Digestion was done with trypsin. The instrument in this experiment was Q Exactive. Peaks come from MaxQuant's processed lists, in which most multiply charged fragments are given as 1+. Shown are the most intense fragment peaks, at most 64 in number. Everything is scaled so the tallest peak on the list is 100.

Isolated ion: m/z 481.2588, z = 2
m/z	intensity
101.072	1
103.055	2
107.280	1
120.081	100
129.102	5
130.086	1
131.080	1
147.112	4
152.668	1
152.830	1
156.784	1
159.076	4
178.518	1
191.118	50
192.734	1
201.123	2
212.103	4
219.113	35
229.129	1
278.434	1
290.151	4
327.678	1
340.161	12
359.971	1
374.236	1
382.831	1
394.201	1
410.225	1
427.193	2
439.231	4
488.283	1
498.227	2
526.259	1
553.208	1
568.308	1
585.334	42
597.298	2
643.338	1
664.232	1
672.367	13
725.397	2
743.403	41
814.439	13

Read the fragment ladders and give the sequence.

Charge 2+ and m/z 481.2588 put the neutral mass of the precursor at 960.503 Da.

Reading the y ions from the C-terminus, with water plus a proton (19.018) as the start:
y1 147.112: +128.094 = K
y3 374.236: +227.124 = possibly A + R, or L/I + N, or Q + V (order not shown)
y4 488.283: +114.047 = N
y5 585.334: +97.051 = P
y6 672.367: +87.033 = S
y7 743.403: +71.036 = A
y8 814.439: +71.036 = A
The last y ion falls 147.07 short of MH+, which corresponds to F

For the b series, read from the N-terminus and start from a proton (1.007):
b2 219.113: +218.106 = possibly A + F (order not shown)
b3 290.151: +71.038 = A

Reading, N- to C-terminus: FAASPN[227.124]K (unresolved stretches are given as masses).

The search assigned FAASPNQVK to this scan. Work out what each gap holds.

227.124 = QV (calculated 227.127)
The whole peptide comes to 960.503 Da, against 960.503 measured.

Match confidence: 99%
Annotated peaks: 101.072 imm. Q, 120.081 imm. F, 129.102 y1-H2O, 130.086 y1-NH3, 131.080 internal AS-CO, 147.112 y1, 159.076 internal AS, 191.118 a2, 212.103 internal PN, 219.113 b2, 290.151 b3, 327.678 y6-H2O^2, 340.161 internal PNQ, 374.236 y3, 427.193 internal SPNQ, 439.231 internal PNQV, 488.283 y4, 568.308 y5-NH3, 585.334 y5, 672.367 y6, 725.397 y7-H2O, 743.403 y7, 814.439 y8